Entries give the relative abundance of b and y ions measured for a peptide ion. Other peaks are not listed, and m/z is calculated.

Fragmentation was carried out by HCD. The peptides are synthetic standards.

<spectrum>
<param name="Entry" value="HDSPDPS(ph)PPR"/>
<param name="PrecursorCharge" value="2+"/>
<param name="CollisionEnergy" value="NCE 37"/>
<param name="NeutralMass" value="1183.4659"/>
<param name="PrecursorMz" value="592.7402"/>
<peak_mz>175.1190 253.0931 272.1717 340.1252 369.2245 552.2049 633.2756</peak_mz>
<h>66 100 13 30 44 34 8</h>
<label>"y1+" "b2+" "y2+" "b3+" "y3+" "b5+" "y5+"</label>
</spectrum>

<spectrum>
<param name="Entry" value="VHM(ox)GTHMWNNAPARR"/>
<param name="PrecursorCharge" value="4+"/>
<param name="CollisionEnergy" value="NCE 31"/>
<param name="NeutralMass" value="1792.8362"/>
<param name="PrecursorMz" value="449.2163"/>
<peak_mz>175.1190 221.0994 237.1346 250.1586 340.1527 342.6986 372.5224 399.7201 405.6729 418.2087 451.8913 470.8984 492.7597 499.3099 519.9102 542.2391 555.7340 558.2800 565.5966 626.8094 677.3333 679.2980 705.8440 779.3617</peak_mz>
<h>14 3 37 9 15 5 3 29 3 23 6 24 100 16 46 2 3 96 28 17 5 8 20 7</h>
<label>"y1+" "b4++" "b2+" "y4++" "b6++" "y6++" "y9+++" "y7++" "b7++" "y10+++" "y11+++" "y12+++" "y8++" "y4+" "y13+++" "b5+" "b9++" "y9++" "y14+++" "y10++" "y11++" "b6+" "y12++" "y13++"</label>
</spectrum>

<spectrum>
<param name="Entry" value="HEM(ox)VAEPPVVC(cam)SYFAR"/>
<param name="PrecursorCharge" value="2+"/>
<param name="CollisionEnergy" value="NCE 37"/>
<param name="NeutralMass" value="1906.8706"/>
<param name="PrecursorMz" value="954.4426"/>
<peak_mz>175.1190 267.1088 414.1442 513.2126 584.2497 598.3000 713.2923 803.3505 902.4189 1098.5400 1195.5929 1324.6354 1395.6726 1494.7410</peak_mz>
<h>13 41 8 7 9 3 4 8 5 13 100 11 20 10</h>
<label>"y1+" "b2+" "b3+" "b4+" "b5+" "y10++" "b6+" "y6+" "y7+" "y9+" "y10+" "y11+" "y12+" "y13+"</label>
</spectrum>

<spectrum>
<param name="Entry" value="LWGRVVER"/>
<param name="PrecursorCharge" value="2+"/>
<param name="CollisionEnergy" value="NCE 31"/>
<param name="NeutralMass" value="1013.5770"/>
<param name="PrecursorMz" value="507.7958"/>
<peak_mz>175.1190 300.1707 358.2141 403.2299 451.2538 502.2984 513.2932 612.3616 711.4301 715.4210 840.4727</peak_mz>
<h>100 26 5 5 23 24 12 4 14 6 91</h>
<label>"y1+" "b2+" "y6++" "y3+" "y7++" "y4+" "b4+" "b5+" "b6+" "y6+" "b7+"</label>
</spectrum>

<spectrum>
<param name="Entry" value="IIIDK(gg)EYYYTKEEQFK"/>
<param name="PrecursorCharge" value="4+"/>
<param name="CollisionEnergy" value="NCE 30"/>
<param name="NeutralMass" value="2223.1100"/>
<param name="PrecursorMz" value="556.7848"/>
<peak_mz>147.1128 227.1754 294.1812 340.2595 404.7136 422.2398 455.2375 536.7691 551.2824 590.6176 618.3008 628.9598 666.6545 680.3250 699.8325 704.3492 764.3538 808.4199 826.4669 885.4227 909.4677 942.9362 999.4782 1039.5095 1072.5310 1235.5942 1398.6576 1527.7002</peak_mz>
<h>14 63 14 2 9 6 14 37 12 14 40 48 100 25 39 23 39 19 3 27 29 86 9 2 17 8 5 2</h>
<label>"y1+" "b2+" "y2+" "b3+" "y6++" "y3+" "y7++" "y8++" "y4+" "y12+++" "y9++" "y13+++" "y14+++" "y5+" "y10++" "y15+++" "y11++" "y6+" "b6+" "y12++" "y7+" "y13++" "y14++" "b15++" "y8+" "y9+" "y10+" "y11+"</label>
</spectrum>

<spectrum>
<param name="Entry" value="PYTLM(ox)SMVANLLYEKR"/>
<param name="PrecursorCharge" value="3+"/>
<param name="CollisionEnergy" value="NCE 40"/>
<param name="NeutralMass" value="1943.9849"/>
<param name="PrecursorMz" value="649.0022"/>
<peak_mz>175.1190 261.1234 303.2139 362.1711 411.2476 432.2565 475.2551 595.3198 622.2905 708.4039 709.3225 821.4880 840.3630 935.5309 939.4315 1006.5680 1105.6365 1236.6769 1323.7090</peak_mz>
<h>97 35 68 41 6 27 16 100 16 97 29 25 16 50 13 60 21 7 11</h>
<label>"y1+" "b2+" "y2+" "b3+" "y6++" "y3+" "b4+" "y4+" "b5+" "y5+" "b6+" "y6+" "b7+" "y7+" "b8+" "y8+" "y9+" "y10+" "y11+"</label>
</spectrum>